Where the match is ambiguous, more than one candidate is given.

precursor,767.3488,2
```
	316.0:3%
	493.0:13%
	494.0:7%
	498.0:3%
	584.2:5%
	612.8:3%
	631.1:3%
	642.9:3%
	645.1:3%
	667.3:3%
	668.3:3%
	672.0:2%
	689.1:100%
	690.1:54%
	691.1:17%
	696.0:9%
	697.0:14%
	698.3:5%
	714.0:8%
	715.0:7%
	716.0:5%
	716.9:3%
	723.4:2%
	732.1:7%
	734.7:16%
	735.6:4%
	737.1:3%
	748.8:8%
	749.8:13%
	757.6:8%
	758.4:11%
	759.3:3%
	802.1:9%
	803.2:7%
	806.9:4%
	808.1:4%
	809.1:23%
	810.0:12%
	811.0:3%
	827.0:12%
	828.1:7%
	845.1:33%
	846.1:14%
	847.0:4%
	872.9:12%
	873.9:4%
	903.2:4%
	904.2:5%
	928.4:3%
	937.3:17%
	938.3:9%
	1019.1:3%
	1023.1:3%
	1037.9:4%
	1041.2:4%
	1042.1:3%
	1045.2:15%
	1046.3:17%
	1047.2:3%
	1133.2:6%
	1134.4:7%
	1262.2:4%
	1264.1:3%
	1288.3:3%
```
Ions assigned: y3 +C(cam)WK = 493.0; y5 +PV = 689.1; y6 +L = 802.1; y7 +T = 903.2; y11++ = 667.3; b6 = 631.1; b7 +T = 732.1; b8 +L = 845.1; b10 +PV = 1041.2; y2-NH3 = 316.0; b5-H2O = 498.0; b7-H2O = 714.0; b8-H2O = 827.0; prec-H2O++ = 758.4; y5 13C = 690.1; b8-H2O 13C = 828.1; b8 13C = 846.1
What it could be:
1) EAAEDDTLPVC(cam)WK	99%
PTMs: carbamidomethylation on C11 | Calculated monoisotopic mass: 1532.6817 Da | Precursor error: +0.9 ppm | Explained intensity: 47% | Cleavages seen: 5 of 12 | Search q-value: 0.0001 | Measured neutral mass: 1532.683 Da | Order not fixed by the main ion series: E1-A2, A3-D6, P9-V10, C11-K13

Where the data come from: The digest was prepared with trypsin. Peptide fragmentation: CID. Expect fragment mass errors of up to 0.5 m/z.